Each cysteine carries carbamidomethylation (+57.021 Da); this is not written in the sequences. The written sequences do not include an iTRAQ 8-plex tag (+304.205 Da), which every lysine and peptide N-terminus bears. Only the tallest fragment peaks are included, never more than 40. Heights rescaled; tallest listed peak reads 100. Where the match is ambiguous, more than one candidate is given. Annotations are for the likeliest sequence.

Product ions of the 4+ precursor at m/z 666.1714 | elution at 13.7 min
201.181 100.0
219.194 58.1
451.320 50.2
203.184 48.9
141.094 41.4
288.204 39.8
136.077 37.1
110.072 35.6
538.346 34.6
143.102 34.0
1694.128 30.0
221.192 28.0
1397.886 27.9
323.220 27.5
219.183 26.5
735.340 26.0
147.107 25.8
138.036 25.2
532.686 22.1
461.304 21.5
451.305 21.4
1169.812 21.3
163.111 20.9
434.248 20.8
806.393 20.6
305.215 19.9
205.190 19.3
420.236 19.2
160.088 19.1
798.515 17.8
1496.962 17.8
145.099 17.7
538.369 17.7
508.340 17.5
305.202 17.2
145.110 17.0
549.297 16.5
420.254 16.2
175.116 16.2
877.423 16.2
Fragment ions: y1 451.320, y2 538.346, b2 1169.812, b4 1397.886, b5 1496.962, b6^2+ 798.515, b6^3+ 532.686
Ranked matches: {"KKPMVVVLSTQSK": "99%"}
Modifications: only the fixed ones
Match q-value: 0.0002
Neutral mass: 2660.656 Da
Order not shown by the fragments: K1-K2, P3-M4, V7-Q11

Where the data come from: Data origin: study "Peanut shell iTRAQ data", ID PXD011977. Organism of origin: Arachis hypogaea. Conditions of this sample: run type: fraction series; material: shell; extract: high-pH reversed-phase peptide fraction; itraq channels: mixed treatment conditions. The protease here was trypsin. Mass spectrometer: TripleTOF 5600.